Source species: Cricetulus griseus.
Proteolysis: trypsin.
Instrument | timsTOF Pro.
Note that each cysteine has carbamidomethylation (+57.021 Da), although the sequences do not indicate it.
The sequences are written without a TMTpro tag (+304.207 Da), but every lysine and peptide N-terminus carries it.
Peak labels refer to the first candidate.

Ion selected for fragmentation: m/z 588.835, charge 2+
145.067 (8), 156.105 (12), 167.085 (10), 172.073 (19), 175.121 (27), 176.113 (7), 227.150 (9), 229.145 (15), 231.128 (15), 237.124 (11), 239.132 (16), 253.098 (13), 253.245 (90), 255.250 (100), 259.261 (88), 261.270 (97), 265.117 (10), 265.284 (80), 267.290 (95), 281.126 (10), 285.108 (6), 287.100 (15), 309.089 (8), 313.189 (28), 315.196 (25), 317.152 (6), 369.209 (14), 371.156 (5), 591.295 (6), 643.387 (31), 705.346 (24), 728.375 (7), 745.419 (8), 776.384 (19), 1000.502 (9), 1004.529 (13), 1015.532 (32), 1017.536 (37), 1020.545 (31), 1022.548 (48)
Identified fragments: 175.12 [y1+], 643.39 [y6+], 705.35 [b4+], 776.38 [b5+]
First choice: NDGNAILR
Match confidence: very likely, 85%
Monoisotopic mass: 1175.6583 Da; Share of listed intensity explained: 9%; Protein: T-complex protein 1 subunit gamma (Cct3, G3HG83); Location: 61-68; Neutral mass: 1175.655 Da; Peptide ends: one end was not made by the enzyme